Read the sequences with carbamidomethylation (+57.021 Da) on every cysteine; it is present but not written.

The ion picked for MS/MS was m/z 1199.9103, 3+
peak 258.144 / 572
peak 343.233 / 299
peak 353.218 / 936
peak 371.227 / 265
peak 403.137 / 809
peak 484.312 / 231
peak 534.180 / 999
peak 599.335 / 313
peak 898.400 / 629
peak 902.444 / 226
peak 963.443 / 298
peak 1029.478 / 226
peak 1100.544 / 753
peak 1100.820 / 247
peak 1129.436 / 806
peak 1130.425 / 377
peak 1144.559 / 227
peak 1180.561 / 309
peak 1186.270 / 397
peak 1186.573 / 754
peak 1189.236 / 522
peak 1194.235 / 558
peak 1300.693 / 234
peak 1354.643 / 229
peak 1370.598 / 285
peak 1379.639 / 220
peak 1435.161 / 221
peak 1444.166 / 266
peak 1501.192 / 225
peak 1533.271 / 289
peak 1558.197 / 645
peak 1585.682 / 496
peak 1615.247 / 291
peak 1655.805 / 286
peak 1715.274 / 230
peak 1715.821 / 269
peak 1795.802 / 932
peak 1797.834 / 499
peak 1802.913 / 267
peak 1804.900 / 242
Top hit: AVSLIDLESKNELENFPLNTIQHCQAVMHSC (prob. 90%)
Modifications: only the fixed ones | Elemental formula: C153H245N43O51S3 | Calculated monoisotopic mass: 3596.7062 Da | Precursor error: +0.8 ppm | Bond coverage: 10 of 30 | Observed mass: 3596.709 Da | Order not shown by the fragments: A1-S3, L7-F16, P17-L18, N19-T20, I21-Q22, H23-V27, H29-C31
Peak labels: y3 403.137 | y4 534.180 | y9 1129.436 | y11 1370.598 | y13 1585.682 | y15 1795.802 | y15^2 898.400 | b3 258.144 | b4 371.227 | b5 484.312 | b6 599.335 | b16 1802.913 | y24-NH3^2 1435.161 | b4-H2O 353.218 | a4 343.233 | precursor-NH3^3 1194.235

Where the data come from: The sample was obtained from Homo sapiens. The sample: strain: LoVo. Peptides were fragmented with HCD.